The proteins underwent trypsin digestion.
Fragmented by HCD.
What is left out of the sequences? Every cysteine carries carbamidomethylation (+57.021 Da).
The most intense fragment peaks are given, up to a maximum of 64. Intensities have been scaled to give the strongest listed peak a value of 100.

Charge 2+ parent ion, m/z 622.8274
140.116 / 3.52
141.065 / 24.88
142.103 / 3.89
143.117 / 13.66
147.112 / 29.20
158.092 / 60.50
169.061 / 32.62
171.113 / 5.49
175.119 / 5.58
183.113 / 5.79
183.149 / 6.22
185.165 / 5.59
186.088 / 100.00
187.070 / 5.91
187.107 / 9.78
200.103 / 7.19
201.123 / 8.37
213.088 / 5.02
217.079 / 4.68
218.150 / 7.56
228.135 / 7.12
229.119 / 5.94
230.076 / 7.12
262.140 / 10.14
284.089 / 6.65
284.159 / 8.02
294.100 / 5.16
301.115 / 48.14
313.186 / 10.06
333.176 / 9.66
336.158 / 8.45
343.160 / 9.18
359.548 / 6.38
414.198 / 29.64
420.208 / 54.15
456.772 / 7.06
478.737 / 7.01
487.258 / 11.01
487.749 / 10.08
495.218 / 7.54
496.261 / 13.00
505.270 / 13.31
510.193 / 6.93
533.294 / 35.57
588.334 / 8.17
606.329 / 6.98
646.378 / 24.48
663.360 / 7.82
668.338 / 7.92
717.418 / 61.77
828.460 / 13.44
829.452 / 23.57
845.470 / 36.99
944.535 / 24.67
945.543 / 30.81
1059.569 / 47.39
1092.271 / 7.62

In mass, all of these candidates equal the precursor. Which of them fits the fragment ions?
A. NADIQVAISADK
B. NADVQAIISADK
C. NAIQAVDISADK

Answer B: NADVQAIISADK. For the b and y ions, the match counts are 10 for A, 12 for B and 7 for C.

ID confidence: 99%
Ion assignments: y1+ (147.112), a2+ (158.092), b2-NH3+ (169.061), IS-H2O internal (183.113), b2+ (186.088), AD internal (187.070), QA internal (200.103), IS internal (201.123), VQ internal (228.135), y2+ (262.140), b3-NH3+ (284.089), b3+ (301.115), QAI internal (313.186), y3+ (333.176), DVQ internal (343.160), ADVQ internal (414.198), y4+ (420.208), y5+ (533.294), y6+ (646.378), y7+ (717.418), y8+ (845.470), y9+ (944.535), y10+ (1059.569)